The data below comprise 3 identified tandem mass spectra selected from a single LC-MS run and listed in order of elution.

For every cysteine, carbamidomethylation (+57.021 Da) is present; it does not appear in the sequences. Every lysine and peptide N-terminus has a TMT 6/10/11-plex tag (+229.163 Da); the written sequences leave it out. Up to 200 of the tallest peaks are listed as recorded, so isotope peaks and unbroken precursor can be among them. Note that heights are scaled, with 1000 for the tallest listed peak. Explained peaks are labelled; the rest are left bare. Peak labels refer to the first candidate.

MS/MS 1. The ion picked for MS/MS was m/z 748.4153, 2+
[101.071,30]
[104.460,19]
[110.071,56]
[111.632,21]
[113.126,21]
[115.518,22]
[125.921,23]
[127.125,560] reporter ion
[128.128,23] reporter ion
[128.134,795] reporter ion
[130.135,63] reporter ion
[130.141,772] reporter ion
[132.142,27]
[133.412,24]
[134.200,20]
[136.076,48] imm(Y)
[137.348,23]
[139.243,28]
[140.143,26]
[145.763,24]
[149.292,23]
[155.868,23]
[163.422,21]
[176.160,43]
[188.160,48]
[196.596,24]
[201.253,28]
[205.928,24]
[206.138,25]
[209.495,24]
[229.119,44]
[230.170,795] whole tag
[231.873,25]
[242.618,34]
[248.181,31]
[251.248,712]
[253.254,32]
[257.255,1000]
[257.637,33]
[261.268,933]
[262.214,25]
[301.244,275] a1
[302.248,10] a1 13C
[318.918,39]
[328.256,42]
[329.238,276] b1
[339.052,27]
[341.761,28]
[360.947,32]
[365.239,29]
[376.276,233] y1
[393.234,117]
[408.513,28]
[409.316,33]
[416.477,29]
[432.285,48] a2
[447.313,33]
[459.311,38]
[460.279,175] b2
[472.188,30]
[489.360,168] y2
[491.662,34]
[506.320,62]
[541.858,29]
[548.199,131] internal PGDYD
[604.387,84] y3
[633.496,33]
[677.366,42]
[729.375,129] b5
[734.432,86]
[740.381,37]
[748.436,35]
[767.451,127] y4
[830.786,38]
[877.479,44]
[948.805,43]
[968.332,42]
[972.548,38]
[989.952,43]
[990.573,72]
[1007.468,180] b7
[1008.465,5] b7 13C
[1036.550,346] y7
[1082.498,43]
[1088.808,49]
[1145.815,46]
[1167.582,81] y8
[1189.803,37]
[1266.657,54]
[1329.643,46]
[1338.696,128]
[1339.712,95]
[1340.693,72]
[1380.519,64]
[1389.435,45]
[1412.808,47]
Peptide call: VMPGDYDIK (prob. 0.99)
Intensity explained: 50%
Protein match: Uncharacterized protein (MGAL_10B093466, A0A8B6BXC1)
Neutral mass: 1494.816 Da

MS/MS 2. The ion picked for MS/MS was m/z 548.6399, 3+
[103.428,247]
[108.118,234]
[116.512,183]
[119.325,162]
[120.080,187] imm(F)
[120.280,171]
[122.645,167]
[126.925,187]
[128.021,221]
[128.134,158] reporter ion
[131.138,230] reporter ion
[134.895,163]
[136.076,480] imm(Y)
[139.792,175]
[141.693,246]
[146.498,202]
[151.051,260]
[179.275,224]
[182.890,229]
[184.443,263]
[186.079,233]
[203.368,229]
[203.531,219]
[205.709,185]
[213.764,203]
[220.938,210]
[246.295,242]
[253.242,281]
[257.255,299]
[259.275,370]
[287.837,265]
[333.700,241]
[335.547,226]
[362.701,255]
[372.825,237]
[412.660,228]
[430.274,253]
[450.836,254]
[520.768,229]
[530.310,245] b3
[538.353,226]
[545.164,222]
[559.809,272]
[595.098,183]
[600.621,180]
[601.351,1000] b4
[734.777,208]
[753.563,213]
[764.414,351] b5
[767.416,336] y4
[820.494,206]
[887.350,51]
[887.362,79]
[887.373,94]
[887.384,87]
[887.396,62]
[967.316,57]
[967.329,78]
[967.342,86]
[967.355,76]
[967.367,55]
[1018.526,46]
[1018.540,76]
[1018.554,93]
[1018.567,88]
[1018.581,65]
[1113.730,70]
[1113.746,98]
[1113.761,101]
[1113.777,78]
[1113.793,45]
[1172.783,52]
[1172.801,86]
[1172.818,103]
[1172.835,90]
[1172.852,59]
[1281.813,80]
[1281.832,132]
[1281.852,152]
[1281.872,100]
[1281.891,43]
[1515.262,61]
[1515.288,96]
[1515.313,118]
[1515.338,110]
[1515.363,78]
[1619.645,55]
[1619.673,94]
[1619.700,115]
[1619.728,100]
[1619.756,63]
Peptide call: ATQAYIEDFK (prob. 0.90)
Intensity explained: 19%
Protein match: Meiosis-specific nuclear structural protein 1 (MGAL_10B002829, A0A8B6FQY4)
Neutral mass: 1642.898 Da

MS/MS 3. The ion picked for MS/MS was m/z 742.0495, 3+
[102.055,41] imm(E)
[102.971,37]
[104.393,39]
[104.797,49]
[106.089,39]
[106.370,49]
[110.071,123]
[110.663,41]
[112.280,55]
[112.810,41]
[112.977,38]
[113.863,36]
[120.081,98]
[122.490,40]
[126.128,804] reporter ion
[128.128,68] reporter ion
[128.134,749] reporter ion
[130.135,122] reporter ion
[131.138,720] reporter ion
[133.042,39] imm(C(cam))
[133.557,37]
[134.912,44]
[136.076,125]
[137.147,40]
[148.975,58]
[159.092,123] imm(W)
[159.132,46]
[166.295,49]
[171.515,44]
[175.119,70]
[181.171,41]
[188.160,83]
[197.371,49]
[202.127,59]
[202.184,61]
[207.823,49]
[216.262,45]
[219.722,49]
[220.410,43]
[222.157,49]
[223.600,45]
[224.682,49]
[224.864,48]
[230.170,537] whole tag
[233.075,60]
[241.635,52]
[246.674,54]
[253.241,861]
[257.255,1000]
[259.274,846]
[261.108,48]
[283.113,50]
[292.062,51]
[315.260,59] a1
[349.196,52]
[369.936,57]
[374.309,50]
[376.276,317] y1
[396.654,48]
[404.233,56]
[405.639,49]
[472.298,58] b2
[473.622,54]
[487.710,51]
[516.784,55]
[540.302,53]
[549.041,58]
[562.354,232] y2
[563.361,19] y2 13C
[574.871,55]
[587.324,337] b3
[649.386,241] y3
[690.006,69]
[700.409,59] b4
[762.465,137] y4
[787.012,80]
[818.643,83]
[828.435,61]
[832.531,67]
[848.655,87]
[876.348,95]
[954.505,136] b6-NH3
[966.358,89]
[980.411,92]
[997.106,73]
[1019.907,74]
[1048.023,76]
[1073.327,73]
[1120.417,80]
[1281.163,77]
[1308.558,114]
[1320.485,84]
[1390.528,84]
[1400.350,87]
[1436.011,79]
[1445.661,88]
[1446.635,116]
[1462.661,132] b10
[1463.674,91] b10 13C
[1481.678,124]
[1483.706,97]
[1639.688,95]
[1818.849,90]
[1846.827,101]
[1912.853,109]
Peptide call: IEDLRDECSDLSWK (prob. 0.99)
Intensity explained: 39%
Protein match: VWFA domain-containing protein (MGAL_10B018349, A0A8B6BZC7)
Neutral mass: 2223.127 Da

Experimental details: This sample is of Mytilus galloprovincialis origin. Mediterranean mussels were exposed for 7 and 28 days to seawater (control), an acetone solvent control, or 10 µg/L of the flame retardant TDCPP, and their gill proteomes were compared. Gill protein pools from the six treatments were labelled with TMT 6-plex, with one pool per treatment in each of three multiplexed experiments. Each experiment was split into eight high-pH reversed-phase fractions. The sample: run type: fraction series; material: gills; mixed conditions: control, solvent control (acetone) and TDCPP 10 µg/L at 7 and 28 days; extract: high pH reversed-phase peptide fraction; fraction: fraction 4. Protease used: trypsin. Measured on LTQ Orbitrap Elite.